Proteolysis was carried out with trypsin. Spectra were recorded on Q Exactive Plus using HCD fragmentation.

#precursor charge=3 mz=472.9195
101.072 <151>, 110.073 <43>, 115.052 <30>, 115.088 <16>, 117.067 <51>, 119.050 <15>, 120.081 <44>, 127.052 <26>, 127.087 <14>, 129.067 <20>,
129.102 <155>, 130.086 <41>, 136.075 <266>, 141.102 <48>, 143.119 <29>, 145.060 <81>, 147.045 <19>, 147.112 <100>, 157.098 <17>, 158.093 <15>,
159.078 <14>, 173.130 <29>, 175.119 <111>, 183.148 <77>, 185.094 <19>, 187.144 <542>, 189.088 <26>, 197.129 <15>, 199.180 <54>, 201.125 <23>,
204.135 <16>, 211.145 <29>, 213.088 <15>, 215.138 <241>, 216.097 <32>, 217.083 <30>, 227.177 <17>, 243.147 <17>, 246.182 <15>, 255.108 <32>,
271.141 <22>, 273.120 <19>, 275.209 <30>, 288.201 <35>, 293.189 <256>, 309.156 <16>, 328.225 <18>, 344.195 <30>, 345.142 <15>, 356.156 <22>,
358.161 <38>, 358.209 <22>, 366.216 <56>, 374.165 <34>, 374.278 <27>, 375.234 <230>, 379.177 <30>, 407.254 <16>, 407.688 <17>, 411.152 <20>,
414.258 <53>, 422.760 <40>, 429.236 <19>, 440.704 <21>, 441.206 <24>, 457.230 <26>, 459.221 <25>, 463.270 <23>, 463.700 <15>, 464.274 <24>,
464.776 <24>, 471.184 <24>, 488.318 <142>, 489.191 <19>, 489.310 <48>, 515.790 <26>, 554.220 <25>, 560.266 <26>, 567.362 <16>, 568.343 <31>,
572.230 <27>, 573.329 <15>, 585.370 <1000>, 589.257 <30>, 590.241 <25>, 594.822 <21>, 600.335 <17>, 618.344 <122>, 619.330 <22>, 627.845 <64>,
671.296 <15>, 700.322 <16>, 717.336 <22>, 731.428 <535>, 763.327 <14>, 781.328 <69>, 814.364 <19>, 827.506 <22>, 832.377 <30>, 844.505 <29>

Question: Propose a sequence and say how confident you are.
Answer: GSQTDTK[GG]PISLR
Conf.: 0.99

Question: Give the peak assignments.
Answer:
mz,ion
175.12,y1 +R
288.20,y2 +L
375.23,y3 +S
488.32,y4 +I
585.37,y5 +P
293.19,y5²⁺
827.51,y6 +K[GG]
414.26,y6²⁺
464.78,y7²⁺ +T
145.06,b2 +GS
273.12,b3 +Q
374.17,b4 +T
489.19,b5 +D
590.24,b6 +T
832.38,b7 +K[GG]
158.09,y1-NH3
358.21,y3-NH3
567.36,y5-H2O
568.34,y5-NH3
627.85,y10-H2O²⁺
127.05,b2-H2O
255.11,b3-H2O
356.16,b4-H2O
471.18,b5-H2O
572.23,b6-H2O
814.36,b7-H2O
407.69,b7-H2O²⁺
117.07,a2
345.14,int. QTD
441.21,int. DTK[GG]-H2O
459.22,int. DTK[GG]
560.27,int. TDTK[GG]

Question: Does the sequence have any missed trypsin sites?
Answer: No.

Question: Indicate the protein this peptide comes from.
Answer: Glycine-rich domain-containing protein 1 (GRDP1, Q9ZQ47), residues 444 to 455 (other genes whose proteins hold it: 5).

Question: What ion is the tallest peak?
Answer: The peak at m/z 585.370 is the ion y5, which here means the last 5 residues (PISLR), charge 1+.